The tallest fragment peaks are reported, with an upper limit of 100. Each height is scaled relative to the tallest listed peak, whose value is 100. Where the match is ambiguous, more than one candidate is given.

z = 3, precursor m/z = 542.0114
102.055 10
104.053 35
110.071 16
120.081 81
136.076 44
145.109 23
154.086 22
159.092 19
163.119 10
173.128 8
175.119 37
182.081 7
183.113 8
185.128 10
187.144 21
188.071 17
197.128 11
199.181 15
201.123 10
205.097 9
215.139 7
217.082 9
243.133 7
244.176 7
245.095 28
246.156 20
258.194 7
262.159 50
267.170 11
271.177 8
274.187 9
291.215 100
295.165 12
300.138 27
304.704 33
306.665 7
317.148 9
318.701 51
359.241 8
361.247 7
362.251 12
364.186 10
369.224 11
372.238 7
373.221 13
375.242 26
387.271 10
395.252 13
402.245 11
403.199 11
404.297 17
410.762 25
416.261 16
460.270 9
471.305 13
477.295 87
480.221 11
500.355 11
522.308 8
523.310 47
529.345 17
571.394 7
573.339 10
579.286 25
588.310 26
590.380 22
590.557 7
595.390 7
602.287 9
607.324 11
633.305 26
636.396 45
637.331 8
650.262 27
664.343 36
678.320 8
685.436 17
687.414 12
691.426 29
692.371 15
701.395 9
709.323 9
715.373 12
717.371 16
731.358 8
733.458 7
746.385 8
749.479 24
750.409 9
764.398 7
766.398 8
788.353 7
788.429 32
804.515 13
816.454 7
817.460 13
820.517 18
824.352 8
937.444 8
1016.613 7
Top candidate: [iTRAQ4plex]-LHQLLALTLWK[iTRAQ4plex]
Assignment confidence: 0.99
Close rivals: nothing close
Mods: an iTRAQ 4-plex tag on the N-terminus and an iTRAQ 4-plex tag on K11
Calculated monoisotopic mass: 1623.0116 Da
Explained intensity: 36%
Backbone bonds with an ion: 10 of 10
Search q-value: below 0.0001
From protein: Golgi to ER traffic protein 4 homolog (Get4, Q9D1H7)
Taxon: Mus musculus
Residues whose order the peaks leave open: none
Peak labels: 291.215 -> y1 | 477.295 -> y2 | 590.380 -> y3 | 691.426 -> y4 | 804.515 -> y5 | 258.194 -> b1 | 395.252 -> b2 | 523.310 -> b3 | 262.159 -> b3++ | 636.396 -> b4 | 318.701 -> b4++ | 749.479 -> b5 | 375.242 -> b5++ | 820.517 -> b6 | 410.762 -> b6++ | 274.187 -> y1-NH3 | 460.270 -> y2-NH3 | 402.245 -> b6-NH3++ | 110.071 -> imm H | 159.092 -> imm W | 145.109 -> cleaved tag

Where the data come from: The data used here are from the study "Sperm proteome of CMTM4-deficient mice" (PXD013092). The sample analysed here came from Mus musculus. Sample details: material: sperm; itraq mix: Cmtm4 knockout and wild type. Enzyme used for proteolysis: trypsin. Which instrument? Q Exactive.